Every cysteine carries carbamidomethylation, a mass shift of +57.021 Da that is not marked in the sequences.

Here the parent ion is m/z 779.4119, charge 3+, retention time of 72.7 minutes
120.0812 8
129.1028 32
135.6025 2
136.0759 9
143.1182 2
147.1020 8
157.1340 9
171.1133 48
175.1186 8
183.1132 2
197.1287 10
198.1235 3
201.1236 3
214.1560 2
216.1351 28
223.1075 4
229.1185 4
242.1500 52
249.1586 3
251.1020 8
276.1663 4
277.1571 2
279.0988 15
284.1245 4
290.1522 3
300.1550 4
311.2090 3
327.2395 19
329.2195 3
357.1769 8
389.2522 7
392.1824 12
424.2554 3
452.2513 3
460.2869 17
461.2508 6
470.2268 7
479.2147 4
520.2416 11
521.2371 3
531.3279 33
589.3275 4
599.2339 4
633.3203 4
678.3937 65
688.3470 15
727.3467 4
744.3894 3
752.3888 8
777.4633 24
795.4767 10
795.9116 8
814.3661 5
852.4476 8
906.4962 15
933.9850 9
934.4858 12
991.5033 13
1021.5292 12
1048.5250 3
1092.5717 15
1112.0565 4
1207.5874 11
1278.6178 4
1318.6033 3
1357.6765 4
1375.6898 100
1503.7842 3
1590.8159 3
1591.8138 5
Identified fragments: 175.1186 = y1 +R, 276.1663 = y2 +T, 389.2522 = y3 +L, 460.2869 = y4 +A, 531.3279 = y5 +A, 678.3937 = y6 +F, 777.4633 = y7 +V, 906.4962 = y8 +E, 1021.5292 = y9 +D, 1092.5717 = y10 +A, 1207.5874 = y11 +D, 1278.6178 = y12 +A, 1375.6898 = y13 +P, 688.3470 = y13++, 1503.7842 = y14 +K, 752.3888 = y14++, 1590.8159 = y15 +S, 795.9116 = y15++, 852.4476 = y16++ +L, 933.9850 = y17++ +Y, 991.5033 = y18++ +D, 1112.0565 = y21++ +GAI, 171.1133 = b2 +LG, 242.1500 = b3 +A, 633.3203 = b6 +IDY, 1357.6765 = y13-H2O, 452.2513 = b5-H2O, 143.1182 = a2, 214.1560 = a3, 183.1132 = int LS-H2O, 198.1235 = int SK-H2O, 201.1236 = int LS, 216.1351 = int SK, 229.1185 = int ID, 249.1586 = int YL-CO, 251.1020 = int DY-CO, 277.1571 = int YL, 279.0988 = int DY, 284.1245 = int PAD, 290.1522 = int FAA, 300.1550 = int AID, 311.2090 = int LSK-H2O, 329.2195 = int LSK, 357.1769 = int GAID, 392.1824 = int IDY, 479.2147 = int DYLS, 599.2339 = int PADADE, 120.0812 = Imm-F, 136.0759 = Imm-Y, 934.4858 = y17++ M+1, 1591.8138 = y15 M+1
Assignment: LGAIDYLSKPADADEVFAALTR - 99%
Molecular formula: C105H166N26O34 | Monoisotopic mass: 2335.2060 Da | Intensity explained: 81% | Bonds covered: 21 of 21 | Protein's organism: Brucella abortus | Measured neutral mass: 2335.214 Da | Residues whose order the peaks leave open: none

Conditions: The biological material was derived from Brucella abortus. Sample conditions: strain: 104-M; material: cells. Enzyme used for proteolysis: trypsin. Acquired on Q Exactive.